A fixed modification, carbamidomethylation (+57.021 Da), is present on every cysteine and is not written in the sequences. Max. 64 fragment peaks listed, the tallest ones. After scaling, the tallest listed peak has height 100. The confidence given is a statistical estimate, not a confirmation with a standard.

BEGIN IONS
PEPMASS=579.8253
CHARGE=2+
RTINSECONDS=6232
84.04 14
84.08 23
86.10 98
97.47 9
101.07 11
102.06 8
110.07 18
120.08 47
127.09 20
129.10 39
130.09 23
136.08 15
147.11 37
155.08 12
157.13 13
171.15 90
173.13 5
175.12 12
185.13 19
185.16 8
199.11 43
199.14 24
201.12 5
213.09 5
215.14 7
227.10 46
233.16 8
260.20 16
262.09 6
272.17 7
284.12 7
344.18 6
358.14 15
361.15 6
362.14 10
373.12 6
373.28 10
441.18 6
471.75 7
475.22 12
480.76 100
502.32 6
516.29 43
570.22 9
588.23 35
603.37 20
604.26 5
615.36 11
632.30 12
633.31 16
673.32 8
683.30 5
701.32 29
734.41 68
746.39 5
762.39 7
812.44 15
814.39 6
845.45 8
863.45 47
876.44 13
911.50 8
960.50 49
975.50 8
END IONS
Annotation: y1 +K = 147.11, y2 +L = 260.20, y3 +I = 373.28, y4 +E = 502.32, y5 +T = 603.37, y6 +M = 734.41, y7 +E = 863.45, y8 +P = 960.50, y8++ = 480.76, b2 +VV = 199.14, y1-H2O = 129.10, y1-NH3 = 130.09, y7-H2O = 845.45, y8-H2O++ = 471.75, a2 = 171.15, int PE-CO = 199.11, int PE = 227.10, int TEI = 344.18, int PEM = 358.14, int EMT = 362.14, int MTEI = 475.22, int PEMTE = 588.23, int PEMTEI = 701.32, Imm-E-H2O = 84.04, Imm-K-NH3 = 84.08, Imm-L/I = 86.10, Imm-E = 102.06
Best hit: VVPEMTEILK
Estimated confidence: high
Modified residues: none; Chemical formula: C52H91N11O16S; Error: -0.5 ppm; Share of listed intensity explained: 68%; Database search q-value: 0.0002; Source protein: Electron transfer flavoprotein subunit alpha, mitochondrial (Etfa, Q99LC5); Position in protein: 322-331; Organism: Mus musculus; Stretches of unproven order: none

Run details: Origin (species): Mus musculus. Sample details: genotype: wild type. The peptides come from proteins digested with trypsin. MS/MS on Q Exactive Plus, fragmentation by HCD.